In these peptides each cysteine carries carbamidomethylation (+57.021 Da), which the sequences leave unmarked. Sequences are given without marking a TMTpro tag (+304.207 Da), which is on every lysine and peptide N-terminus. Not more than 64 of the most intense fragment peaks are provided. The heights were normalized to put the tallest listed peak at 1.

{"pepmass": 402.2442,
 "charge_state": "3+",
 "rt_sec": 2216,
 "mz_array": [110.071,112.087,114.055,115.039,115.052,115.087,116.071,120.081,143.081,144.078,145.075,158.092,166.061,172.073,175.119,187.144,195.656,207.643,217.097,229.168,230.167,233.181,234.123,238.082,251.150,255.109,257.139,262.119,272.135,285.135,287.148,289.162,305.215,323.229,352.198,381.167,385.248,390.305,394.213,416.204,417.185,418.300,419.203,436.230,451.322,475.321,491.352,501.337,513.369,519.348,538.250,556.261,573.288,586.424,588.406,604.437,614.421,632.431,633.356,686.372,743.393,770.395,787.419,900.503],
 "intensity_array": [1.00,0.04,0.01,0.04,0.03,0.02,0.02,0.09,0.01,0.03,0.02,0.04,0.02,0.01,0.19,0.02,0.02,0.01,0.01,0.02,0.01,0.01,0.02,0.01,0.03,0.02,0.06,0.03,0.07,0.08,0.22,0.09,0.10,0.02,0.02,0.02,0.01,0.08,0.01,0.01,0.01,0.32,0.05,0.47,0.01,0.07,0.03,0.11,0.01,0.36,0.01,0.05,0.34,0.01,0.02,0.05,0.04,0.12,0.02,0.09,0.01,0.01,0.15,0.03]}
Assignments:
ion	m/z
H immonium	110.07
R-NH3 immonium	112.09
F immonium	120.08
y1-NH3	158.09
y1	175.12
int FN-CO	234.12
int LH	251.15
int HF-CO	257.14
int FN	262.12
y2-NH3	272.14
int HF	285.14
y4++	287.15
y2	289.16
intact tag	305.22
int TLH	352.20
b4++	385.25
a1	390.31
y6++	394.21
b1	418.30
y3-NH3	419.20
y3	436.23
a2	491.35
b2-H2O	501.34
b2	519.35
y4-NH3	556.26
y4	573.29
a3	604.44
b3-H2O	614.42
b3	632.43
y5	686.37
y6-NH3	770.40
y6	787.42
Peptide: LTLHFNR
Confidence: almost certain
Calculated mass: 1203.7049 Da; Explained intensity: 88%; Bonds covered: 6 of 6; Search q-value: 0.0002; Protein match: Protein jagged-2 (JAG2, Q9Y219); Species: Homo sapiens; Precursor neutral mass: 1203.711 Da

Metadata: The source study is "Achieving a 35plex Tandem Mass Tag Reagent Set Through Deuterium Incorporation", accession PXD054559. Material from Homo sapiens was analysed. The sample: material: cells. The digest was prepared with trypsin. Fragmented using HCD.